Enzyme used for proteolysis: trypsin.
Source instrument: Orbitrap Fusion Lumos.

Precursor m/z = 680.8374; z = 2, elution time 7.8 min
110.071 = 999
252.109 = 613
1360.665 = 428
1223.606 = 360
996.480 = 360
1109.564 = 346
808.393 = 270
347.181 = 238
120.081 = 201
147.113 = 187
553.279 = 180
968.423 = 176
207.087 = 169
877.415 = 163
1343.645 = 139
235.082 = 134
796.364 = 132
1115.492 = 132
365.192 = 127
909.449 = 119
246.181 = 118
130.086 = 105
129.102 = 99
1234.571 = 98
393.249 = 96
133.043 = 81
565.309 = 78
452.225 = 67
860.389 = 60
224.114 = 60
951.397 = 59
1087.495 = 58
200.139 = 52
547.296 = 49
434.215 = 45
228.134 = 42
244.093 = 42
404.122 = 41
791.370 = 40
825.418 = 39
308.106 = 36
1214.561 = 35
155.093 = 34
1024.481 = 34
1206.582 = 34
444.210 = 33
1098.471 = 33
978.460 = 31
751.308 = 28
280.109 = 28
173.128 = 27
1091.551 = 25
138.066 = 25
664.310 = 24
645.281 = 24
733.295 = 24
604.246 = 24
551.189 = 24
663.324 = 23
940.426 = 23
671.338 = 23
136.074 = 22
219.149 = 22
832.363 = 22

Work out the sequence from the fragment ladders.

Precursor at m/z 680.8374 and 2+, hence neutral mass 1359.660 Da.

Take water plus a proton (19.018) as the start and read the y series from the C-terminus:
y1 147.113: +128.095 = K
y2 246.181: +99.068 = V
y3 393.249: +147.068 = F
y4 553.279: +160.030 = C(+57.02)
y6 796.364: +243.085 = perhaps D + Q, or E + N, or G + W (order unknown)
y7 909.449: +113.085 = L/I
y8 996.480: +87.031 = S
y9 1109.564: +113.084 = L/I
y10 1223.606: +114.042 = N
Remainder from the last y ion to MH+: 137.06 = H

b series (read from the N-terminus; start 1.007, a proton):
b2 252.109: +251.102 = perhaps H + N (order unknown)
b3 365.192: +113.083 = L/I
b4 452.225: +87.033 = S
b5 565.309: +113.084 = L/I
b7 808.393: +243.084 = perhaps D + Q, or E + N, or G + W (order unknown)
b8 968.423: +160.030 = C(+57.02)
b9 1115.492: +147.069 = F
b10 1214.561: +99.069 = V
What remains between the final b ion and the whole peptide (MH+, less water)? 128.10 = K

Putting the steps together: HNLSL[gap 243.084]C[Carbamidomethyl]FVK. This is not a full sequence. Mass does not tell L from I, so L stands for either.

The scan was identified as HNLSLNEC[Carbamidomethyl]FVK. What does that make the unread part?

243.084: NE, 243.086 by calculation
Calculated mass 1359.661 Da; observed 1359.660 Da.

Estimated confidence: 0.99
Identified fragments:
110.071	Imm-H
252.109	b2
1360.665	precursor
1223.606	y10
996.480	y8
1109.564	y9
808.393	b7
347.181	b3-H2O
120.081	Imm-F
147.113	y1
553.279	y4
968.423	b8
235.082	b2-NH3
796.364	y6
1115.492	b9
365.192	b3
909.449	y7
246.181	y2
130.086	y1-NH3
129.102	y1-H2O
393.249	y3
133.043	Imm-C(cam)
565.309	b5
452.225	b4
224.114	a2
951.397	b8-NH3
1087.495	a9
200.139	internal NL-CO
547.296	b5-H2O
434.215	b4-H2O
228.134	internal NL
244.093	internal NE
404.122	internal NEC[Carbamidomethyl]
791.370	b7-NH3
308.106	internal C[Carbamidomethyl]F
1214.561	b10
1206.582	y10-NH3
444.210	internal SLNE
1098.471	b9-NH3
280.109	internal C[Carbamidomethyl]F-CO
1091.551	y9-H2O
664.310	y5-H2O
551.189	internal NEC[Carbamidomethyl]F
940.426	a8